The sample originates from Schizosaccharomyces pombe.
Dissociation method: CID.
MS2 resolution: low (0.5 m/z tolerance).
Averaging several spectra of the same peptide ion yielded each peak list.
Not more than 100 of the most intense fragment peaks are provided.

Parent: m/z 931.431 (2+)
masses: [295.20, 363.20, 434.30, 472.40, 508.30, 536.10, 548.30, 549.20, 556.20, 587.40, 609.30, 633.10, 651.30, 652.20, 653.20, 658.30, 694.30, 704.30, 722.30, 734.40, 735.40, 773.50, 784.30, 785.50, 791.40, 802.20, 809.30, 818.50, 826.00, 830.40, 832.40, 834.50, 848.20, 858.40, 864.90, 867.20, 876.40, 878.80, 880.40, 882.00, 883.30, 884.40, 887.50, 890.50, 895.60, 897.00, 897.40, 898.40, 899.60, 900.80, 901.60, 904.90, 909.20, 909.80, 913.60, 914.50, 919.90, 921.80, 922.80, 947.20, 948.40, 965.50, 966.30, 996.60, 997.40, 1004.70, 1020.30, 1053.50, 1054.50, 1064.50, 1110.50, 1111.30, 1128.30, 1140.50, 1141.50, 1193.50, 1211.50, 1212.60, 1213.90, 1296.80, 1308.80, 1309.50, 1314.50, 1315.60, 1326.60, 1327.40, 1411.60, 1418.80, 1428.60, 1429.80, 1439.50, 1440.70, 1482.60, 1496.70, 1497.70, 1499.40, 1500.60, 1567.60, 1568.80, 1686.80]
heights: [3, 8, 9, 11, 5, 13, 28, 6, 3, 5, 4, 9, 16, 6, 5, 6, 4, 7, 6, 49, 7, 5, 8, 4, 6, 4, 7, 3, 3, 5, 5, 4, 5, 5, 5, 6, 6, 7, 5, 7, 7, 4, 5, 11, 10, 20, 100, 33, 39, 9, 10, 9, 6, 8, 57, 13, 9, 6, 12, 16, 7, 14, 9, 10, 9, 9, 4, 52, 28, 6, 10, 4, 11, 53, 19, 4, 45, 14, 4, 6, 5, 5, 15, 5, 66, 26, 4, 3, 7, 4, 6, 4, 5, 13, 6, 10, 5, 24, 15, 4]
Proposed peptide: FM(ox)AGIDASGVYWNASTR (99%)
Formula: C82H120N22O26S; From protein: Probable gamma-glutamyl phosphate reductase (pro1, Q9UT44); Residues: 362-378; Residues whose order the peaks leave open: F1-M2, G4-I5, S15-R17
Ions assigned:
  363.20 y3 +STR
  434.30 y4 +A
  548.30 y5 +N
  734.40 y6 +W
  897.40 y7 +Y
  996.60 y8 +V
  1053.50 y9 +G
  1140.50 y10 +S
  1211.50 y11 +A
  1326.60 y12 +D
  1496.70 y14 +GI
  1567.60 y15 +A
  295.20 b2 +FM(ox)
  536.10 b5 +AGI
  651.30 b6 +D
  722.30 b7 +A
  809.30 b8 +S
  965.50 b10 +GV
  1314.50 b12 +YW
  1428.60 b13 +N
  880.40 y7-NH3
  1193.50 y11-H2O
  1309.50 y12-NH3
  704.30 b7-H2O
  791.40 b8-H2O
  1110.50 b11-H2O
  1411.60 b13-NH3
  1482.60 b14-NH3
  508.30 a5
  694.30 a7
  549.20 y5 isotope
  652.20 b6 isotope
  735.40 y6 isotope
  898.40 y7 isotope
  1054.50 y9 isotope
  1111.30 b11-H2O isotope
  1141.50 y10 isotope
  1212.60 y11 isotope
  1315.60 b12 isotope
  1327.40 y12 isotope
  1497.70 y14 isotope